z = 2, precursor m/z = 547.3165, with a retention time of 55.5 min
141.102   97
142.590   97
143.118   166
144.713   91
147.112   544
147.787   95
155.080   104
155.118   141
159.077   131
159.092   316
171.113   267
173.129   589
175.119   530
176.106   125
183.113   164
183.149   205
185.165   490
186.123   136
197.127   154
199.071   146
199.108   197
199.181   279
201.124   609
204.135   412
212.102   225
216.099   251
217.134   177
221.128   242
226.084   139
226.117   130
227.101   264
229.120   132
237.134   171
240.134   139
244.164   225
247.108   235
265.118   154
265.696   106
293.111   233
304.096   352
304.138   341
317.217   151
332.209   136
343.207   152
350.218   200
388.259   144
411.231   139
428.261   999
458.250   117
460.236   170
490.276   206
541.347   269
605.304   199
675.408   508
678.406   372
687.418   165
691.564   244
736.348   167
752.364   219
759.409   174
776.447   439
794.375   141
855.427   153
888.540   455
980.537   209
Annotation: {"a2": 143.118, "y1": 147.112, "b2": 171.113, "y2-H2O": 186.123, "y2": 204.135, "y3": 317.217, "y7": 675.408, "b8-H2O": 759.409, "y8": 776.447, "y10": 980.537}
Candidate sequences:
- LGFTGSTLIGK: almost certain
Elemental formula: C50H84N12O15 | Theoretical neutral mass: 1092.6179 Da | Bonds covered: 7 of 10 | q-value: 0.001 | Protein match: formyltetrahydrofolate dehydrogenase (ALDH1L2, A0AAA9T8F7) | Organism: Bos taurus | Observed mass: 1092.618 Da | Order not fixed by the main ion series: G5-L8
Probable second peptide in the scan: LSQYEEPIHLPGVR, 3+, precursor 546.63. Ions: y1 175.119, b2 201.124, y4 428.261, y5 541.347, y6 678.406, y8 888.540

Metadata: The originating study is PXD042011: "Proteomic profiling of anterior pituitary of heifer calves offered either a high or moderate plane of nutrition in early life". The sample originates from Bos taurus. Sample details: material: anterior pituitary; time: 21 weeks of age. Enzymatic digestion was performed using trypsin. Instrument: Q Exactive HF (fragmentation by HCD).